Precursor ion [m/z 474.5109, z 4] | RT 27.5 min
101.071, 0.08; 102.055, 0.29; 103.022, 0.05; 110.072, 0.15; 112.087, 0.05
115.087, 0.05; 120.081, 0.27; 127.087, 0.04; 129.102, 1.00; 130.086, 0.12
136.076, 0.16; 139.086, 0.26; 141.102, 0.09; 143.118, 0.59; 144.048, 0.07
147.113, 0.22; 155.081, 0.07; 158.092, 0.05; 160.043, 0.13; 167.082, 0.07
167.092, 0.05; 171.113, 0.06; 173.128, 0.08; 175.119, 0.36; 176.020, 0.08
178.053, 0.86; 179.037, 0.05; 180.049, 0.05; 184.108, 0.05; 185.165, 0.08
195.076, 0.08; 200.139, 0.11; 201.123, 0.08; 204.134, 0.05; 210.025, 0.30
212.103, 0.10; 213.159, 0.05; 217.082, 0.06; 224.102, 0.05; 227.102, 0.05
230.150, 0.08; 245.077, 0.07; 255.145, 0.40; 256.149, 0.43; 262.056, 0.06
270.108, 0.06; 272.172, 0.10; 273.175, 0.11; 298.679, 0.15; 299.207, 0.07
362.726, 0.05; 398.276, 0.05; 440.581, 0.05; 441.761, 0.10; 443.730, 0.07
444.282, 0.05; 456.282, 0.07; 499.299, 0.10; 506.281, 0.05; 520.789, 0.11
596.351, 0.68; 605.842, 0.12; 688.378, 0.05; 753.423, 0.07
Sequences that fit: {"[Carbamidomethyl]-LKVIEDEESAKPPQVR": "good"}
Mods: carbamidomethylation on the N-terminus; Chemical formula: C82H139N23O28; Error: -0.8 ppm; Share of listed intensity explained: 29%; Measured neutral mass: 1894.014 Da; Order not shown by the fragments: I4-E7, S9-A10, P13-V15
Interpreted peaks:
101.071	imm. Q
102.055	imm. E
112.087	imm. R-NH3
141.102	b2-H2O++
143.118	a1
158.092	y1-NH3
171.113	b1
175.119	y1
298.679	y5++
299.207	b2
362.726	y6++
398.276	b3
441.761	y8++
499.299	y4
506.281	y9++
596.351	y5

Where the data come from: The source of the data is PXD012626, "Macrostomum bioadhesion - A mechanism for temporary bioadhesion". In terms of species, the sample is from Macrostomum lignano. Experimental condition: strain: DV1; material: adhesive footprints. The digestion used trypsin. Recorded with HCD fragmentation (instrument: Q Exactive).